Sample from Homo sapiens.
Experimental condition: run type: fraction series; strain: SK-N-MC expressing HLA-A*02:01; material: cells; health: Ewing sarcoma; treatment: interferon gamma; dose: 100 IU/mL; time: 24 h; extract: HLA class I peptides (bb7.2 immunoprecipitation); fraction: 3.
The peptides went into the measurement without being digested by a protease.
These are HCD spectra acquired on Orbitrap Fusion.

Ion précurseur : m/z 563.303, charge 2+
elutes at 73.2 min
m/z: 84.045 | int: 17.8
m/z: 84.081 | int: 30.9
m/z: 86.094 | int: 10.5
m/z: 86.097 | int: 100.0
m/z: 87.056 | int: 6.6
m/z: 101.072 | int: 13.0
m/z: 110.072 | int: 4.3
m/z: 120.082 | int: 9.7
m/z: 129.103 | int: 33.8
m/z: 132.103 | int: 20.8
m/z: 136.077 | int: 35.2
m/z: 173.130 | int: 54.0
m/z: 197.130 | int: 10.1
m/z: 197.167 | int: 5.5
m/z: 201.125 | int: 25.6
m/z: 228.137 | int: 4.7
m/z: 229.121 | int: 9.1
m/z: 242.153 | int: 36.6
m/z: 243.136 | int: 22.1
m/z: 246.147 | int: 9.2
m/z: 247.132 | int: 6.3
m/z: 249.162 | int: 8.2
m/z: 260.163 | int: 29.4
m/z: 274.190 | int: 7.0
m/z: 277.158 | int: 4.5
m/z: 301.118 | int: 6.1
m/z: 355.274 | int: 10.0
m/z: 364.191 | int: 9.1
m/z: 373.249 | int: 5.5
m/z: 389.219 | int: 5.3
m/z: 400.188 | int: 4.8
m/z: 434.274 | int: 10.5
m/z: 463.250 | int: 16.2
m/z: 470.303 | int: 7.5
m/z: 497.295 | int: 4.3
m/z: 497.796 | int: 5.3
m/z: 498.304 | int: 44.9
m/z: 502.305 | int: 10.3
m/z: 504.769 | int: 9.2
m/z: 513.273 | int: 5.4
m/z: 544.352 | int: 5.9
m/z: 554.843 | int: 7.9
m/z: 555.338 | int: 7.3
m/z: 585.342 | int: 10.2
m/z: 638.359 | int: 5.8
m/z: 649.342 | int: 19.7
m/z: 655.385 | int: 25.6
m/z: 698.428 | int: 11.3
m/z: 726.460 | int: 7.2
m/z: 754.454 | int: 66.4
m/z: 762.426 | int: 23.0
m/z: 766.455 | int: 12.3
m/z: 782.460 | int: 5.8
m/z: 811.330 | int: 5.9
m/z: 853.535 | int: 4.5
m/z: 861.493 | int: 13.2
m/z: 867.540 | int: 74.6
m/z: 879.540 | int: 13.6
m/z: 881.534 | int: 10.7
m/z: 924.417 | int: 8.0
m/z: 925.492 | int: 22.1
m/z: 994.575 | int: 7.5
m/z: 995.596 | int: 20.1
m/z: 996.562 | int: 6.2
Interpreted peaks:
y2 274.190
y3 389.219
y4 502.305
y5 649.342
y6 762.426
y7 925.492
y7++ 463.250
b2 201.125
b3 364.191
b8++ 504.769
y5-CH4SO 585.342
y6-CH4SO 698.428
y7-CH4SO 861.493
a2 173.130
L/I immonium 86.097
Y immonium 136.077
Peptide: SLYLM[Oxidation]LDRV
Estimated confidence: confident
Competing matches: none close
Explained intensity: 35%
Bonds covered: 7 of 8
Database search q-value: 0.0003
Likely also present: KLIDGQVIQL, charge 2, m/z 563.85; its peaks: y1 132.103, y2 260.163, b3 355.274, y3 373.249, b4 470.303, b6 655.385, b7 754.454, b8 867.540, b9 995.596